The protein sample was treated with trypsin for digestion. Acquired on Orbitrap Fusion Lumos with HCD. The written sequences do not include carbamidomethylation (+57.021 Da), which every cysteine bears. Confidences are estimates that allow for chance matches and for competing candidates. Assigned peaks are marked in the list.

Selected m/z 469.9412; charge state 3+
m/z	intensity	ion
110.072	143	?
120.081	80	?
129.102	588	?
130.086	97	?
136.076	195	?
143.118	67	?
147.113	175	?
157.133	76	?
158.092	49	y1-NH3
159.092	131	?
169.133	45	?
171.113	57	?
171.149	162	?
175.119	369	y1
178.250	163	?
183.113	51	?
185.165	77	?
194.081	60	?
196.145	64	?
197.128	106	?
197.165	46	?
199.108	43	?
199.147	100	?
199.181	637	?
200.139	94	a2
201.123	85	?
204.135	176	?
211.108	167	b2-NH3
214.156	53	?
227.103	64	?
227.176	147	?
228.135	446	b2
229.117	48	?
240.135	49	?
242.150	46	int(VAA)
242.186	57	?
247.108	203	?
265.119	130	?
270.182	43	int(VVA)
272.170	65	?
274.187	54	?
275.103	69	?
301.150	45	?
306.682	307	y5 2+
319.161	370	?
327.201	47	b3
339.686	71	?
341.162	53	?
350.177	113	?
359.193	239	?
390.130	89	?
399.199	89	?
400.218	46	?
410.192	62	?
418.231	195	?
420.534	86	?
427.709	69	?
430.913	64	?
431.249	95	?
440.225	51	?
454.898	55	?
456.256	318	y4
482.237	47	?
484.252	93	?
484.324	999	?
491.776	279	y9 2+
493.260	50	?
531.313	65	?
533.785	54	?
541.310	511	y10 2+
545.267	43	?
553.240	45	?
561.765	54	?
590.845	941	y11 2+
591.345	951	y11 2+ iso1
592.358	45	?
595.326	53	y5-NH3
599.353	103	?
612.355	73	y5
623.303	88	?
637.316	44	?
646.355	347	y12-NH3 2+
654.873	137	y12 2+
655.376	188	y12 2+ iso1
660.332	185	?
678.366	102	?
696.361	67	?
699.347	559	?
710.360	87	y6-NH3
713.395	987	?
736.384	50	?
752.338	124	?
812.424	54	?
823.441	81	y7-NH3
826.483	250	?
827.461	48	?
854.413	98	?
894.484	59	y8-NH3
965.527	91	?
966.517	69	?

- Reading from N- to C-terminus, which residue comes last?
  R (arginine).

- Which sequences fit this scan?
  #1 VQVVAALDRPPSR (prob. 99%)
Further peaks fit a co-eluting peptide: IINDPVIR (2+), giving b2 227.18, y4 484.32, y5 599.35, y6 713.40, y7 826.48